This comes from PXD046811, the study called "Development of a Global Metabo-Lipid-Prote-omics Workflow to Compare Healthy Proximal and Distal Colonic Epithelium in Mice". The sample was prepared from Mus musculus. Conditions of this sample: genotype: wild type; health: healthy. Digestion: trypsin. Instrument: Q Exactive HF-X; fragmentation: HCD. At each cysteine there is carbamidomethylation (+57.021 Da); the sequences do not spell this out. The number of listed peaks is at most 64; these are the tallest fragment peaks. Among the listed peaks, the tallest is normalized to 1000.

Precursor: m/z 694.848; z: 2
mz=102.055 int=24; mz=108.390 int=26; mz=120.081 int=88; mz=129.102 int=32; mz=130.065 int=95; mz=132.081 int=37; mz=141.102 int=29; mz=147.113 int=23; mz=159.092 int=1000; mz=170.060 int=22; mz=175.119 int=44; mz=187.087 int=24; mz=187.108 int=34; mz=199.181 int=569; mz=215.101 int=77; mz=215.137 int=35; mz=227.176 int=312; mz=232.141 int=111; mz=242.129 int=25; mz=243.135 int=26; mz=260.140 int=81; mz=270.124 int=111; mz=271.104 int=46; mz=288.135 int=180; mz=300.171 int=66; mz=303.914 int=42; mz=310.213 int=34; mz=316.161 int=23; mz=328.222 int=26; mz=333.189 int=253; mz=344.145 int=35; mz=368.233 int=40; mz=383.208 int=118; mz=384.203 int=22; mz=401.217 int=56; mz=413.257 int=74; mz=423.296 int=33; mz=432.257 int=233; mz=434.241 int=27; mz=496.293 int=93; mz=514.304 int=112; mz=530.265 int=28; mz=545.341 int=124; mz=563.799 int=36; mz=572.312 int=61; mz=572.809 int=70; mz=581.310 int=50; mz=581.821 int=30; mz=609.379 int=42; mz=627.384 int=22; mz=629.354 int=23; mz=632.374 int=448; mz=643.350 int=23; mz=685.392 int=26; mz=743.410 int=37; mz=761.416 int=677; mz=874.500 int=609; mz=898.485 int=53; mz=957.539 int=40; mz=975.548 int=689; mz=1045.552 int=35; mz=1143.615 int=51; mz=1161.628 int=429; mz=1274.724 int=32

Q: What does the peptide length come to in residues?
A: Length: 11 residues.

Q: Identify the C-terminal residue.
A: K, lysine.

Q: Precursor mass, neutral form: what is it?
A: 1387.681 Da, obtained as 2 × (m/z − 1.00728).

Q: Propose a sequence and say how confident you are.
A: VDEFGFFLTWK (prob. 98%)

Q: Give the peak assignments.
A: 147.113 = y1 | 333.189 = y2 | 434.241 = y3 | 898.485 = y7 | 1045.552 = y8 | 215.101 = b2 | 344.145 = b3 | 129.102 = y1-18 | 187.108 = a2 | 383.208 = internal LTW-18 | 401.217 = internal LTW | 102.055 = imm(E) | 120.081 = imm(F) | 159.092 = imm(W)
Likely interfering peptide: LLWTLESLVTGR (2+, m/z 694.41): 175.119 = y1 | 227.176 = b2 | 232.141 = y2 | 413.257 = b3 | 432.257 = y4 | 514.304 = b4 | 545.341 = y5 | 627.384 = b5 | 632.374 = y6 | 761.416 = y7 | 874.500 = y8 | 975.548 = y9 | 1161.628 = y10